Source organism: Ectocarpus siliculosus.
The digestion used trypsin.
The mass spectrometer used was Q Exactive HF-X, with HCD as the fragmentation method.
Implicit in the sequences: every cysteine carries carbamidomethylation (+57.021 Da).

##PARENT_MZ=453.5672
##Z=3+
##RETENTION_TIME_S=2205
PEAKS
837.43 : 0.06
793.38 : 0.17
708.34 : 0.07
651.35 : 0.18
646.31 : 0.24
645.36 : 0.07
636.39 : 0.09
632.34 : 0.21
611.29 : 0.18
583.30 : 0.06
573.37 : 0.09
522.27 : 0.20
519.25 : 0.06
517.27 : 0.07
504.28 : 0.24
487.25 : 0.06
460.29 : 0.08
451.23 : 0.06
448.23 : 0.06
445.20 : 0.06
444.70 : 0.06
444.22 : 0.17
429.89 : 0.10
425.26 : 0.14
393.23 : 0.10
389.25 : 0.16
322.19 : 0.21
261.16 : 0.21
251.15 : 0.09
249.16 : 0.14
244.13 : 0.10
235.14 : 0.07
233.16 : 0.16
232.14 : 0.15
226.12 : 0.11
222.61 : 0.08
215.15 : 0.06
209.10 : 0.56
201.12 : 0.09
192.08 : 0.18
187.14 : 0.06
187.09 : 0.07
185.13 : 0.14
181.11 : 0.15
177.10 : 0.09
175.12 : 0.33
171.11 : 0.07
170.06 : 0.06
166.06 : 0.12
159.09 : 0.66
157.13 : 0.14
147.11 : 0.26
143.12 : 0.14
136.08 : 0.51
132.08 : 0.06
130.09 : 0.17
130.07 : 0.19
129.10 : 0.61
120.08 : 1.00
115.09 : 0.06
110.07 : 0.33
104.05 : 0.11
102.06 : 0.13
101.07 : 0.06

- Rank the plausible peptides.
  AHLAEWFDKNK (confidence 99%)

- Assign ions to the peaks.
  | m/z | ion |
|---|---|
| 102.06 | imm(E) |
| 110.07 | imm(H) |
| 120.08 | imm(F) |
| 129.10 | y1-H2O |
| 130.09 | y1-NH3 |
| 147.11 | y1 |
| 157.13 | int(LA-CO) |
| 159.09 | imm(W) |
| 181.11 | a2 |
| 185.13 | int(LA) |
| 209.10 | b2 |
| 244.13 | y2-NH3 |
| 251.15 | int(HL) |
| 261.16 | y2 |
| 322.19 | b3 |
| 389.25 | y3 |
| 393.23 | b4 |
| 429.89 | y10+++ |
| 451.23 | int(HLAE) |
| 487.25 | y4-NH3 |
| 504.28 | y4 |
| 522.27 | b5 |
| 651.35 | y5 |
| 708.34 | b6 |
| 837.43 | y6 |